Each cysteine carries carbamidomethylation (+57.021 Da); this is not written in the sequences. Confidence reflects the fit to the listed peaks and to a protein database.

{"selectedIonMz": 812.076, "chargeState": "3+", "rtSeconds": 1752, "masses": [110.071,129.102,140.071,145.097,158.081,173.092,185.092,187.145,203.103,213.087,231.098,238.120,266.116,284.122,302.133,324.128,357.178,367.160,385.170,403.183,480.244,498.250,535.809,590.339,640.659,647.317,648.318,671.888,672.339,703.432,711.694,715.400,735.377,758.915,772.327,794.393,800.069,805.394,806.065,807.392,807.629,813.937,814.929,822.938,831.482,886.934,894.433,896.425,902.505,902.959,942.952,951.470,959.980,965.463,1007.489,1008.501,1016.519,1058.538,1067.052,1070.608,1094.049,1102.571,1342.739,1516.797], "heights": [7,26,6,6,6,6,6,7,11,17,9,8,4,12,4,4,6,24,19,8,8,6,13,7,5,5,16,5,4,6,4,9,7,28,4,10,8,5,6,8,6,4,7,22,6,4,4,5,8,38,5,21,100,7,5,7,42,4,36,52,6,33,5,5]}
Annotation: 590.339 y4; 703.432 y5 +L; 831.482 y6 +Q; 902.505 y7 +A; 1070.608 y9 +PA; 535.809 y9^2; 1342.739 y12 +GSK; 671.888 y12^2; 715.400 y13^2 +S; 1516.797 y14 +S; 758.915 y14^2; 822.938 y15^2 +Q; 902.959 y16^2 +C; 959.980 y17^2 +N; 1016.519 y18^2 +L; 1067.052 y19^2 +T; 1102.571 y20^2 +A; 735.377 y20^3; 231.098 b2 +ET; 302.133 b3 +A; 403.183 b4 +T; 129.102 y1-H2O; 813.937 y15-H2O^2; 894.433 y16-NH3^2; 951.470 y17-NH3^2; 1058.538 y19-NH3^2; 1094.049 y20-NH3^2; 213.087 b2-H2O; 284.122 b3-H2O; 385.170 b4-H2O; 498.250 b5-H2O; 772.327 b7-H2O; 203.103 a2; 806.065 prec-H2O^3; 145.097 TA-CO internal; 173.092 TA internal
Candidate peptides:
  ETATLNCQSSGSKPAAQLTWRK, 99%
Mods: only the fixed ones; Formula: C102H168N32O35S; Monoisotopic mass: 2433.2071 Da; Bond coverage: 14 of 21; From protein: Cell adhesion molecule 3 (Cadm3, Q99N28); Precursor neutral mass: 2433.206 Da; Residues whose order the peaks leave open: E1-T2, G11-K13, P14-A15, T19-K22

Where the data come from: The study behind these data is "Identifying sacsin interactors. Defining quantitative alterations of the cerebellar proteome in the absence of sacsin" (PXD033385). Species listed for the study: Homo sapiens and Mus musculus. Conditions of this sample: strain: C57BL/6; material: cerebellum; genotype: Sacs knockout; extract: whole tissue lysate (8 M urea); method: Orbitrap Exploris 480. The protease here was trypsin. The technique used to fragment the peptides was HCD.